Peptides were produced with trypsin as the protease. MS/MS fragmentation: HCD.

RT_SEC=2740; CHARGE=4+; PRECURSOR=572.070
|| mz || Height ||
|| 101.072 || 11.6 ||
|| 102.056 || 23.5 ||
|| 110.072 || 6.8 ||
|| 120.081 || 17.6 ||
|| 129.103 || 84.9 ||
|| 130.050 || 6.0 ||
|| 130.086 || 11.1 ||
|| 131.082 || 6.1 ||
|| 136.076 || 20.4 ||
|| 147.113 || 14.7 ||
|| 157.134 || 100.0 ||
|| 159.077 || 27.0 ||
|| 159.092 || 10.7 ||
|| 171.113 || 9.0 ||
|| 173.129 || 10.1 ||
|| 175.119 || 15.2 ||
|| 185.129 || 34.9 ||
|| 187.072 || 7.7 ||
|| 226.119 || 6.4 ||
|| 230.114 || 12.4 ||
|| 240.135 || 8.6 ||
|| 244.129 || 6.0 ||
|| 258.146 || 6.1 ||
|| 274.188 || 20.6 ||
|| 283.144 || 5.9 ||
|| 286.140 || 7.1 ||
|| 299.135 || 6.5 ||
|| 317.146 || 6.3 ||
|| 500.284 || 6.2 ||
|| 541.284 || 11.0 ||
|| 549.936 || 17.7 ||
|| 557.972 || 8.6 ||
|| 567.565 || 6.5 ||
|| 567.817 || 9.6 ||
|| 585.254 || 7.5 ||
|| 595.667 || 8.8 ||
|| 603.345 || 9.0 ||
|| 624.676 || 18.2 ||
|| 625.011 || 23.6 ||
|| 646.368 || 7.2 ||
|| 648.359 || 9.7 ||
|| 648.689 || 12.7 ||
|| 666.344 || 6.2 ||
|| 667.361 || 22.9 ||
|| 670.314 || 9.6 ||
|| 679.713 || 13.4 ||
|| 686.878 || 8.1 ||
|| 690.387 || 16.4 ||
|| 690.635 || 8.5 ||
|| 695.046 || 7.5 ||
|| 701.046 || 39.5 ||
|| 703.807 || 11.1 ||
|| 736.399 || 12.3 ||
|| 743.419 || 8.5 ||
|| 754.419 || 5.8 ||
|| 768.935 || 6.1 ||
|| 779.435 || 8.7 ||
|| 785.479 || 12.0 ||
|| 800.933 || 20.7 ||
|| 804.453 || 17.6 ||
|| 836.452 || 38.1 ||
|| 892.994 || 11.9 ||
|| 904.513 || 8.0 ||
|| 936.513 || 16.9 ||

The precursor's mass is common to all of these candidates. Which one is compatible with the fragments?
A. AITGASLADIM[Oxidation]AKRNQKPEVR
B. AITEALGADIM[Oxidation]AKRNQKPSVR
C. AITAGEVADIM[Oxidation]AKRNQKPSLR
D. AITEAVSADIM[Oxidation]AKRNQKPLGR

A: AITGASLADIM[Oxidation]AKRNQKPEVR. Count the b and y ions that match: 16 for A, 5 for B, 6 for C and 4 for D.

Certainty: highly likely
Identified fragments:
* 157.134 = a2+
* 701.046 = y19+++
* 836.452 = y14++
* 185.129 = b2+
* 159.077 = internal TG
* 625.011 = y16+++ M+1
* 102.056 = Imm-E
* 667.361 = y18+++
* 800.933 = y13++
* 274.188 = y2+
* 624.676 = y16+++
* 804.453 = y14-CH4SO++
* 936.513 = y16++
* 175.119 = y1+
* 648.689 = y17+++ M+1
* 230.114 = internal TGA
* 892.994 = y15++
* 101.072 = Imm-Q
* 648.359 = y17+++
* 567.817 = precursor-H2O++++ M+1
* 595.667 = y15+++
* 557.972 = y14+++
* 743.419 = y12++
* 686.878 = y11++
* 904.513 = y16-CH4SO++
* 187.072 = internal AD
* 567.565 = precursor-H2O++++
* 317.146 = internal TGAS
* 500.284 = y4+
* 131.082 = internal TG-CO
* 768.935 = y13-CH4SO++